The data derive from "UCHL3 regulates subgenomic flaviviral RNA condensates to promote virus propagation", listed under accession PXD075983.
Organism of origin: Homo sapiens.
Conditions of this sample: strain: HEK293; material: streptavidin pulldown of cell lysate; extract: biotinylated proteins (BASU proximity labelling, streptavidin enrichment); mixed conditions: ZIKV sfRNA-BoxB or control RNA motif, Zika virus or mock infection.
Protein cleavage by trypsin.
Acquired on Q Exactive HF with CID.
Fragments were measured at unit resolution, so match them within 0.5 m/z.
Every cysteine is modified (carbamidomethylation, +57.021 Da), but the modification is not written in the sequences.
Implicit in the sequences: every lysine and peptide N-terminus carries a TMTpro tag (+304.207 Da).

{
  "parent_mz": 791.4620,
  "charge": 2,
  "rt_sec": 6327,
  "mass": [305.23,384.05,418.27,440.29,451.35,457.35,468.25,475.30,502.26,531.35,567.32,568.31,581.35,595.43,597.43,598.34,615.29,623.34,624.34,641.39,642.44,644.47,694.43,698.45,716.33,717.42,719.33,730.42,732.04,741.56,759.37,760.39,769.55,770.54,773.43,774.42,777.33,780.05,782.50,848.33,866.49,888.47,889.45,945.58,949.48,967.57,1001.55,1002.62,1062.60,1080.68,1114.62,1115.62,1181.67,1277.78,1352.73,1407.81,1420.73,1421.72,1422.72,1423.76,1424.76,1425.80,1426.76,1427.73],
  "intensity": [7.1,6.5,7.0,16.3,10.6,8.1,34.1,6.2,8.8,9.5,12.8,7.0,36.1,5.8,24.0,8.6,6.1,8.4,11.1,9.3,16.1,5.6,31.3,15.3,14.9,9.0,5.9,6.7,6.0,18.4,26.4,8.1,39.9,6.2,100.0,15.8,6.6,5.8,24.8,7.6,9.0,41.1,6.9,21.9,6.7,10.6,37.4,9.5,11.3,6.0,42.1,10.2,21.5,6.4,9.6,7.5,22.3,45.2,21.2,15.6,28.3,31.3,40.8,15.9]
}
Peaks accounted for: y(10) (1114.62) | y(8) (888.47) | y(9) (1001.55) | b(2) (581.35) | b(1) (468.25) | b(3) (694.43) | p-H2O++ (782.50) | b(8) (1181.67) | a(1) (440.29) | y(6)-H2O (698.45) | y(6) (716.33) | b(7)-H2O (1062.60) | b(6) (967.57) | y(10) 13C (1115.62) | y(9) 13C (1002.62) | b(5) (866.49) | y(6) 13C (717.42) | y(4) (502.26) | b(10) (1407.81) | y(8) 13C (889.45) | b(6)-H2O (949.48) | b(4)-H2O (777.33) | y(5) (615.29) | b(7) (1080.68)
Leading candidate: YLITATLTPER
Reliability: very strong, 99%
Monoisotopic mass: 1580.9098 Da
Explained intensity: 39%
Bonds covered: 8 of 10
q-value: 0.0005